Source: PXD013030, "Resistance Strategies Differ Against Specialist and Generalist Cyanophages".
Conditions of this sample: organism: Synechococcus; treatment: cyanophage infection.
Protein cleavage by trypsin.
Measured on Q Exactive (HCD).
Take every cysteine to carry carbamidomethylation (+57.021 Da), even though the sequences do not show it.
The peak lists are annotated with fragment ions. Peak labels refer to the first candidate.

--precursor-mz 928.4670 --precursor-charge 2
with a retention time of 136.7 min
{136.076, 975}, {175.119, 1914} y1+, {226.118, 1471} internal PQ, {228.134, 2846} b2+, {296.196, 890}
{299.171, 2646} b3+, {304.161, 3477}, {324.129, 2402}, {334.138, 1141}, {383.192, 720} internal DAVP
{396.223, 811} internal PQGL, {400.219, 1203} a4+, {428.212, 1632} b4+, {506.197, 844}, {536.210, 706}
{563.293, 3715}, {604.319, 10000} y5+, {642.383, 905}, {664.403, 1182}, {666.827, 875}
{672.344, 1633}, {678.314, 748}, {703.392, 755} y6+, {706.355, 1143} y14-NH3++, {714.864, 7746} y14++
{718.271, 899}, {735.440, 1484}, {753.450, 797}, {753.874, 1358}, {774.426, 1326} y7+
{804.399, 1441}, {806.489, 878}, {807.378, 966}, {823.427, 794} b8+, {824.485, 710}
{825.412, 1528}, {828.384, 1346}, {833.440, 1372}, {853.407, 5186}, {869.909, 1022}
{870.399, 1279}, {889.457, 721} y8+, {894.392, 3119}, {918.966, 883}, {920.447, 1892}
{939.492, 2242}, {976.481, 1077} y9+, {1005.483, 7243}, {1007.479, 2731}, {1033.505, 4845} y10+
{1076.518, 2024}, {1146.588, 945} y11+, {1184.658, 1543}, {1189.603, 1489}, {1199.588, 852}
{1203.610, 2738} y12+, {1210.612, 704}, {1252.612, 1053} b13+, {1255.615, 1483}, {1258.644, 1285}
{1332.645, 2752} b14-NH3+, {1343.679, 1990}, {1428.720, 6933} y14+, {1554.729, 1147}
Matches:
1. LNAEPQGLGSDAVPQGFR	99%
PTMs: none | Calculated monoisotopic mass: 1854.9224 Da | Precursor error: -1.6 ppm | Share of listed intensity explained: 44% | Bond coverage: 12 of 17 | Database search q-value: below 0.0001 | Neutral mass: 1854.919 Da | Order not shown by the fragments: L1-N2, P5-Q6, P14-F17